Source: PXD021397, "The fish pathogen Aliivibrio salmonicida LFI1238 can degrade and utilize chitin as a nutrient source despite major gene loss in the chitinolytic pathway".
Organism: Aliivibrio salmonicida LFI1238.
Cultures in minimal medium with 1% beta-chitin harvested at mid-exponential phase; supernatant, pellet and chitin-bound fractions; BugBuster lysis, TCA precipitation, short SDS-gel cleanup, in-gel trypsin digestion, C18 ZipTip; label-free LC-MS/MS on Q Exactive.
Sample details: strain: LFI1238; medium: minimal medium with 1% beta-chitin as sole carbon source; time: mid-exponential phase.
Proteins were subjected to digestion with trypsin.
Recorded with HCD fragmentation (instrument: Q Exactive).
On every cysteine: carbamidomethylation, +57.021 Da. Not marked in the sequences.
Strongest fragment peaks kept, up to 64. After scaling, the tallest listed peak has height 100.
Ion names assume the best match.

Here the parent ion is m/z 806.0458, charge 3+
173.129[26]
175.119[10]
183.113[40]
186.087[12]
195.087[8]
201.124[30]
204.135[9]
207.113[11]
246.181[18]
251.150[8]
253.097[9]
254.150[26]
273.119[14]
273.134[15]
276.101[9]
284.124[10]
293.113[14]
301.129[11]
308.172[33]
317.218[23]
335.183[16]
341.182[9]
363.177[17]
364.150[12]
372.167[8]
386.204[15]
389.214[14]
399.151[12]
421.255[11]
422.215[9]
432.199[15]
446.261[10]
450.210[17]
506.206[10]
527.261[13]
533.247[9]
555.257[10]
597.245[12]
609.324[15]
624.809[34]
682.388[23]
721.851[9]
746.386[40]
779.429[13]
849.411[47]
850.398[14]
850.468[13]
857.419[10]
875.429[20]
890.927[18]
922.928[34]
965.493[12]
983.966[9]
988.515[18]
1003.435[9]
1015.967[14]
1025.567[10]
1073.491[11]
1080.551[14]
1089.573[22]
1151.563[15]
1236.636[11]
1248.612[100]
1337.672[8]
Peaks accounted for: 246.181: y2; 317.218: y3; 446.261: y4; 609.324: y5; 779.429: y7; 850.468: y8; 965.493: y9; 1151.563: y11; 1248.612: y12; 624.809: y12^2; 721.851: y14^2; 849.411: y17^2; 922.928: y18^2; 1015.967: y19^2; 201.124: b2; 386.204: b4; 890.927: y18-CH4SO^2; 983.966: y19-CH4SO^2; 183.113: b2-H2O; 254.150: b3-H2O; 555.257: b5-NH3; 173.129: a2; 186.087: int(AN); 195.087: int(GH); 273.119: int(SAN); 273.134: int(NW-CO); 284.124: int(PGE); 293.113: int(YE); 301.129: int(NW); 363.177: int(PAGH); 364.150: int(YEA); 372.167: int(ANW); 399.151: int(PGED)
Suggested sequence: LSANWM(ox)SPAGHPGEDAGLYEAVK (99%)
Mods: oxidation on M6; Precursor error: -0.4 ppm; Protein match: Phosphoribosylformylglycinamidine synthase (purL, B6EH08); Residues: 737-759; Organism: Aliivibrio salmonicida; Precursor neutral mass: 2415.116 Da